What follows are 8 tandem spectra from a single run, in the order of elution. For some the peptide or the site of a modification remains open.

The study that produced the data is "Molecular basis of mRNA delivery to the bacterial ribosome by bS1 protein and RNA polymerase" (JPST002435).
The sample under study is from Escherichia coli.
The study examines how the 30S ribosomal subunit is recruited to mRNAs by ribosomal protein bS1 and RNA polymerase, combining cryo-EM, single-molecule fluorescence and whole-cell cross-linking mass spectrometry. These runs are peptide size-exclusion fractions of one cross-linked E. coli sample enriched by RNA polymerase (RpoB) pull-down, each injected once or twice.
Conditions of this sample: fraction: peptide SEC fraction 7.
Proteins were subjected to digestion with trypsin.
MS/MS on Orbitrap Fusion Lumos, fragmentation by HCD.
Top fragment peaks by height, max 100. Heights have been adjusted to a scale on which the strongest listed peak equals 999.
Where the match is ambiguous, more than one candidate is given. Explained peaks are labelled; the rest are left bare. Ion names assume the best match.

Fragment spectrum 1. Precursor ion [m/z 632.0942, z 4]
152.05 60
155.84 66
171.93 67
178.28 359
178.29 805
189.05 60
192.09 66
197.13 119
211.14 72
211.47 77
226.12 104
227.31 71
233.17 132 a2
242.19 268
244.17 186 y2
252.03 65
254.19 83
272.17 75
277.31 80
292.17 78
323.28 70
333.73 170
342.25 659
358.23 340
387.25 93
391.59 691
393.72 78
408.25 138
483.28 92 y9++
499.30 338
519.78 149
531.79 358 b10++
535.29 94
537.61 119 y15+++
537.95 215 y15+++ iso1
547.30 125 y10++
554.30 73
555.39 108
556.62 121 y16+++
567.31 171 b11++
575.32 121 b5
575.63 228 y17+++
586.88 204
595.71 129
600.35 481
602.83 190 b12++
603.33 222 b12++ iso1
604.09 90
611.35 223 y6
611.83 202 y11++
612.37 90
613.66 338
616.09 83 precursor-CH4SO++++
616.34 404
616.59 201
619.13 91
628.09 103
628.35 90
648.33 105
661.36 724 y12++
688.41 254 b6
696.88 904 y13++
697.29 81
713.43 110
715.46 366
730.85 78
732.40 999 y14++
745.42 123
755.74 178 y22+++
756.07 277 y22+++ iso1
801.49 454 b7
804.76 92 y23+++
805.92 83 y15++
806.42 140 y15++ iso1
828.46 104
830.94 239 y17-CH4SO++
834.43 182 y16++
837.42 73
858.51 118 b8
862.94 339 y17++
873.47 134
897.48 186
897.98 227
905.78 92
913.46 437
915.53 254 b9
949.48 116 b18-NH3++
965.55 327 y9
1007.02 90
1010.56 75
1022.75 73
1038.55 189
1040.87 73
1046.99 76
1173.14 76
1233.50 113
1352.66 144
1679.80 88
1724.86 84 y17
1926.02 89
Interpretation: IFKGEILGGM[Oxidation]AAVEQPEKPAAQPK [0.99]
Protein's organism: Escherichia coli; Observed mass: 2524.348 Da; Residues whose order the peaks leave open: K3-E5, P16-K18, P19-Q22, P23-K24

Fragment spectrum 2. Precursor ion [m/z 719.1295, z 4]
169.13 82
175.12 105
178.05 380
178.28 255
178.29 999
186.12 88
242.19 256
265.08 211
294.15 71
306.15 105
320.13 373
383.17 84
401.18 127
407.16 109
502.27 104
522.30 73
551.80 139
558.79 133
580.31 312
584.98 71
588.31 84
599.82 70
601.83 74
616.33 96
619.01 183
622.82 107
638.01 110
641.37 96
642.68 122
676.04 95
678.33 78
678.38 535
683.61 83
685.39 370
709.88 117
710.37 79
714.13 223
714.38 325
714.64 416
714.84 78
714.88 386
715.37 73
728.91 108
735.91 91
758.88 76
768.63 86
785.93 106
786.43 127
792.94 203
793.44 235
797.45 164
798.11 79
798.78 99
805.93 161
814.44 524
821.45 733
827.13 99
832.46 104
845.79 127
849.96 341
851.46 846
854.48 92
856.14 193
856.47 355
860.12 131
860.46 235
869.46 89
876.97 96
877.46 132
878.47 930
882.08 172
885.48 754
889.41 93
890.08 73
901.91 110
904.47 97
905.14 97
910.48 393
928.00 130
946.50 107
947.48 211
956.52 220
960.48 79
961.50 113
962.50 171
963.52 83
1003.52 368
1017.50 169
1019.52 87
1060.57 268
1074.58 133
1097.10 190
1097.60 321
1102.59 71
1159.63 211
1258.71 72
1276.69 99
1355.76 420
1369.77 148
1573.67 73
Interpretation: unassigned
Observed mass: 2872.489 Da

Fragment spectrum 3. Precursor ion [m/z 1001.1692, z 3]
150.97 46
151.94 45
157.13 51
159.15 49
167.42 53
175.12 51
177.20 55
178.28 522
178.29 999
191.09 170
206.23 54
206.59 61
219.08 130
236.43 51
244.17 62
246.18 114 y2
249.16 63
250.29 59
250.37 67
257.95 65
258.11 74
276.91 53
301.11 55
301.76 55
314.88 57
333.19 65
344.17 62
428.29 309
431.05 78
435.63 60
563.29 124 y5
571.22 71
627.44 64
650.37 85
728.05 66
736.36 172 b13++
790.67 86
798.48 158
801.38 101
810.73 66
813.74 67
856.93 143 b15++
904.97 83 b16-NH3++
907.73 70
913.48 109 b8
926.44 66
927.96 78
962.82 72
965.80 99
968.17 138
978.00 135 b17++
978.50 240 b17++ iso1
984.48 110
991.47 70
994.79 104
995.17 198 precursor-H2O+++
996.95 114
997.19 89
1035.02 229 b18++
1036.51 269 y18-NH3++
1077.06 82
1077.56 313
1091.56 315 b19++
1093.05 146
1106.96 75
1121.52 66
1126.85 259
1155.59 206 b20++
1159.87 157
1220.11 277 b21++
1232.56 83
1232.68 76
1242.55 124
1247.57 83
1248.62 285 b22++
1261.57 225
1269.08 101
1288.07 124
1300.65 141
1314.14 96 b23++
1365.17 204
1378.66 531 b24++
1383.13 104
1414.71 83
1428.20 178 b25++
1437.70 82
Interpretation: RAVIE[Methyl]SENSAERDQLLENLQEGMEVK [0.10]; else RAVIESE[Methyl]NSAERDQLLENLQEGMEVK [0.10]; else RAVIESENSAE[Methyl]RDQLLENLQEGMEVK [0.10]
Observed mass: 3000.486 Da

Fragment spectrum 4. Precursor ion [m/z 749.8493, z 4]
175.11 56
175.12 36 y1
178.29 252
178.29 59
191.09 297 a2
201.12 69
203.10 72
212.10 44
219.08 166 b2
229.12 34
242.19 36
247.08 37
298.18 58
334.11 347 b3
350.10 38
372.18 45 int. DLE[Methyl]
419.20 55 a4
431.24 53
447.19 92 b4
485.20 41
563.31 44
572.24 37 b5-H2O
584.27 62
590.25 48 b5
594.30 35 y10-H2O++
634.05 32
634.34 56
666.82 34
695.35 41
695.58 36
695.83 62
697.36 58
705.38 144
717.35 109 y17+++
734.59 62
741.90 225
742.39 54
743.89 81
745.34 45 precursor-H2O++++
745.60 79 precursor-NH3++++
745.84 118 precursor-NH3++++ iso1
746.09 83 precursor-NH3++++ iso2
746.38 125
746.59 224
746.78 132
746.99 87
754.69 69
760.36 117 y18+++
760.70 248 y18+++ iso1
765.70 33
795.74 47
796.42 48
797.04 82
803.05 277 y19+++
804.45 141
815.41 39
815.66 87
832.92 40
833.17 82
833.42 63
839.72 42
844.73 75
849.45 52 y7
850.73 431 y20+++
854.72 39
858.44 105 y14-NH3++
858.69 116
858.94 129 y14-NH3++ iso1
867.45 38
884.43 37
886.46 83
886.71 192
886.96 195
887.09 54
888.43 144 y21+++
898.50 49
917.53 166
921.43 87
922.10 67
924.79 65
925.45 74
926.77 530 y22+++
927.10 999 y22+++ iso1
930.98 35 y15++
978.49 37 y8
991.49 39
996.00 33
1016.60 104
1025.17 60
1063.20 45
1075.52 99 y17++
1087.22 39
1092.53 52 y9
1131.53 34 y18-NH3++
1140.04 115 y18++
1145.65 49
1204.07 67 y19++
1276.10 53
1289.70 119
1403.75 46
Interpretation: SMDLE[Methyl]QEC[Carbamidomethyl]EQLREELNETNSE[Methyl]TKR [0.75]; else SMDLE[Methyl]QEC[Carbamidomethyl]EQLREELNETNSETK[Methyl]R [0.10]
Protein's organism: Escherichia coli; Observed mass: 2995.368 Da

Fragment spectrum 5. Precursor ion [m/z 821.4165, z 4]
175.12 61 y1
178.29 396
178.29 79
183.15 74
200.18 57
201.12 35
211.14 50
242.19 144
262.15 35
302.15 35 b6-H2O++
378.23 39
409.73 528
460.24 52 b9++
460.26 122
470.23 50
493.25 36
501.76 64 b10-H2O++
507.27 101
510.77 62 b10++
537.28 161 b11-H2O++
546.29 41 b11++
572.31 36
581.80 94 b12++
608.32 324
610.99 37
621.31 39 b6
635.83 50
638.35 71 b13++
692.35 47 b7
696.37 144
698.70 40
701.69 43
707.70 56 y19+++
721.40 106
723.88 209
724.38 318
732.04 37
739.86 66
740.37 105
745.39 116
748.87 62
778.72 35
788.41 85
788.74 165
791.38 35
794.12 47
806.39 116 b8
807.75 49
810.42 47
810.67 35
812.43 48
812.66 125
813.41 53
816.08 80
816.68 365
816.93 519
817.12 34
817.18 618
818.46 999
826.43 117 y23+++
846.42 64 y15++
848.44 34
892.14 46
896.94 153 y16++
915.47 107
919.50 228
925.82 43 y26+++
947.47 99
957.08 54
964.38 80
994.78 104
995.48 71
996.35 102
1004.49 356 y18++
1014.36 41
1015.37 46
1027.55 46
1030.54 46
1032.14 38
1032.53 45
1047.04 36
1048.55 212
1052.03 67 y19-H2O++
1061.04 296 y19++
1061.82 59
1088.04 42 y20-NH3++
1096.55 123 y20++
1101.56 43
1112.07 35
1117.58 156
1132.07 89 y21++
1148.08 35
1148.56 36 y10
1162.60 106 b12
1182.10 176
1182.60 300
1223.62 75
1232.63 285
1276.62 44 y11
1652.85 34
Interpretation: NHQGALANLTAAINTTTSNIQSLNTEEKDGR [0.99]
Protein's organism: Escherichia coli; Observed mass: 3281.637 Da; Residues whose order the peaks leave open: N1-A5, N14-T15, T17-I20, S22-G30

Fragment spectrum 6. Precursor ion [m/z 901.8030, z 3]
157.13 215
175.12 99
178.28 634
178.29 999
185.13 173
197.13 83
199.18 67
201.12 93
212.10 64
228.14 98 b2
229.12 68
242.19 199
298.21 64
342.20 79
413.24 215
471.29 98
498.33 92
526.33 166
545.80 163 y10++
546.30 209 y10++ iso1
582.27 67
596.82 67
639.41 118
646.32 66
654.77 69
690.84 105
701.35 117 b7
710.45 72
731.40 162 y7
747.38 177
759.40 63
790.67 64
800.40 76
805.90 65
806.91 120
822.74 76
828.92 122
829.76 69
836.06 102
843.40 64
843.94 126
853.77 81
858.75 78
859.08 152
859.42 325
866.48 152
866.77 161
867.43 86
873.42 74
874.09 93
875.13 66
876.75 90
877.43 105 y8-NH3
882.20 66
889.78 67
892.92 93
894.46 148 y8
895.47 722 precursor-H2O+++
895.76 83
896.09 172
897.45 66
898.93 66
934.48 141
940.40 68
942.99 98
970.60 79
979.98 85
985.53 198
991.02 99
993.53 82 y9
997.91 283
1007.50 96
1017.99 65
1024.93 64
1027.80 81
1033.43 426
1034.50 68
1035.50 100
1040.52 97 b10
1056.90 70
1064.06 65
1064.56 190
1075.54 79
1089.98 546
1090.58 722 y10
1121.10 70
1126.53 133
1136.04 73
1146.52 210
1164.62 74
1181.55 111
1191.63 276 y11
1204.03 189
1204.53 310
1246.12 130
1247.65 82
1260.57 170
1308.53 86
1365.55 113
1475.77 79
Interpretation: VQGDLSTPELQETLTPVYPTTEGVK via the M+1 peak [0.90]
Protein's organism: Escherichia coli; Observed mass: 2702.387 Da (M+1 peak); Residues whose order the peaks leave open: V1-Q2, G3-T7, P8-L10, Q11-L14, P19-K25

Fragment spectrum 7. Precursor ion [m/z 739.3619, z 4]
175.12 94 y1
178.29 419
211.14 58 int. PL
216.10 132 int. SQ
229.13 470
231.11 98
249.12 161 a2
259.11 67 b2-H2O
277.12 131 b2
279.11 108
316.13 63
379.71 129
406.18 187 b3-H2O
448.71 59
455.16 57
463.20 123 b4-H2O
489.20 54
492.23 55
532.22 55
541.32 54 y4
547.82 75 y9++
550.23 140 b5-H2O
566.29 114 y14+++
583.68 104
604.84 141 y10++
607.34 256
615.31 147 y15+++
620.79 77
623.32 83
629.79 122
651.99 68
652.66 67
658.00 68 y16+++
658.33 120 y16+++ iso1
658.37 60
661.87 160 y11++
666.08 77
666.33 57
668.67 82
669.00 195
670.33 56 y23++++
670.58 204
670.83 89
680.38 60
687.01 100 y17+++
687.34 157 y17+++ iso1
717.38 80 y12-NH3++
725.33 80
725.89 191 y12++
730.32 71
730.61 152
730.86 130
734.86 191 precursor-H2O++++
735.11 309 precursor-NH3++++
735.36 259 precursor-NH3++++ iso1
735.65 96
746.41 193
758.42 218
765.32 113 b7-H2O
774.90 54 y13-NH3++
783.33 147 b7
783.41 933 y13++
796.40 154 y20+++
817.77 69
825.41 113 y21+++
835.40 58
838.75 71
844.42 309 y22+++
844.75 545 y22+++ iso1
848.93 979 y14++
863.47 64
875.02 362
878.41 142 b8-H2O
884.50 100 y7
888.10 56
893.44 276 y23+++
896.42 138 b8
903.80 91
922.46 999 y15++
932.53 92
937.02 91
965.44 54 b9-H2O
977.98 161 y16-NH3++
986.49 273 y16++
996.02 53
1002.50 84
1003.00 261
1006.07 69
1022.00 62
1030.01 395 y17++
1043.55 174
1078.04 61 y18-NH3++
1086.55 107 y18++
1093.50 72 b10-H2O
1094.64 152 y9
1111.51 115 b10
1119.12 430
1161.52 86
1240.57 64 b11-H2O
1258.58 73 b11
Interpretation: EFFGSSQLSQFMDQNNPLSE[Methyl]ITHKR [0.85]
Protein's organism: Escherichia coli; Observed mass: 2953.418 Da; Residues whose order the peaks leave open: E1-F2, S6-Q7, P17-L18, S19-I21, T22-K24

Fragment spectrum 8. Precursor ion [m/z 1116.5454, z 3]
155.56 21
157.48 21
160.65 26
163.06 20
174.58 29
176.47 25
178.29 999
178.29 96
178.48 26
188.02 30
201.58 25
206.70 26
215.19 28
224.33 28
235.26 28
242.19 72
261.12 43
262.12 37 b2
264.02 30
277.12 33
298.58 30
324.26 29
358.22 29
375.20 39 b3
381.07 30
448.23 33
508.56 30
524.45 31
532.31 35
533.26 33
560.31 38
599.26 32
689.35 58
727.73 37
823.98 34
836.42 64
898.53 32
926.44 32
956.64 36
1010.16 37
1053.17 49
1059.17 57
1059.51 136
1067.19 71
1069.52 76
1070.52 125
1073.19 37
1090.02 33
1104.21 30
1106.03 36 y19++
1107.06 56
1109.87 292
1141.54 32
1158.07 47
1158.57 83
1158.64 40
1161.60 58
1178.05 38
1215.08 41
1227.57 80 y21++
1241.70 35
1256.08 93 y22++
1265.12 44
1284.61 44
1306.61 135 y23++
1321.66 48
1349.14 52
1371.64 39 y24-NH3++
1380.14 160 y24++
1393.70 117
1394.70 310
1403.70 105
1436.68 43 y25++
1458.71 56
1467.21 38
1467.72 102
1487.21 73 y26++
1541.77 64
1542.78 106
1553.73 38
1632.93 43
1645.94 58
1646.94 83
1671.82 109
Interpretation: NFITLFTGNETSDTWFNAAIAMNKPWSE[Methyl]K [0.25]; else NFITLFTGNETSD[Methyl]TWFNAAIAMNKPWSEK [0.10]
Observed mass: 3346.614 Da